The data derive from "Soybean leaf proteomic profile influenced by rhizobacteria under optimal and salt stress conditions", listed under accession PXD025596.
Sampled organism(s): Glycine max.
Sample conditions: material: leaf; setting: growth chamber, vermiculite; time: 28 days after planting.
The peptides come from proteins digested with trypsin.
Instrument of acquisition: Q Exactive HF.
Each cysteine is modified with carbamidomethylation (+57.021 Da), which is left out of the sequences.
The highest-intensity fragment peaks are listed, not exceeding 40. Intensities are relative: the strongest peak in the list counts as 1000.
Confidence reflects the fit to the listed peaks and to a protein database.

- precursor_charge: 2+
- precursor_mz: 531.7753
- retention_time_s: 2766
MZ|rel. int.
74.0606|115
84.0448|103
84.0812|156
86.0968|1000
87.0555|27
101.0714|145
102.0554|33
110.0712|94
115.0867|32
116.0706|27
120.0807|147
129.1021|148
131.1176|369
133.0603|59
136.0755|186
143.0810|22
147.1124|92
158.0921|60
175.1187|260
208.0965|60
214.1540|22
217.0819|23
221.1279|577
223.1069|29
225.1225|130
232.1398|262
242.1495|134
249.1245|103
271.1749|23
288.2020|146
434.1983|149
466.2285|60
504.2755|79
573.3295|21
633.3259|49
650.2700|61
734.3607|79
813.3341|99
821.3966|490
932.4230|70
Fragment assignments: 74.0606 (T immonium) | 84.0448 (E-H2O immonium) | 86.0968 (L/I immonium) | 101.0714 (Q immonium) | 102.0554 (E immonium) | 158.0921 (y1-NH3) | 175.1187 (y1) | 214.1540 (a2) | 217.0819 (internal ES) | 225.1225 (b2-NH3) | 242.1495 (b2) | 271.1749 (y2-NH3) | 288.2020 (y2) | 466.2285 (y8-H2O++) | 504.2755 (y4) | 734.3607 (y6) | 821.3966 (y7) | 932.4230 (y8-NH3)
Putative peptide: LQSTESELR, 99%
Modified residues: none | Calculated mass: 1061.5353 Da | Mass error: +0.7 ppm | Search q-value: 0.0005 | Measured neutral mass: 1061.536 Da | Residues whose order the peaks leave open: L1-Q2, T4-E5, S6-E7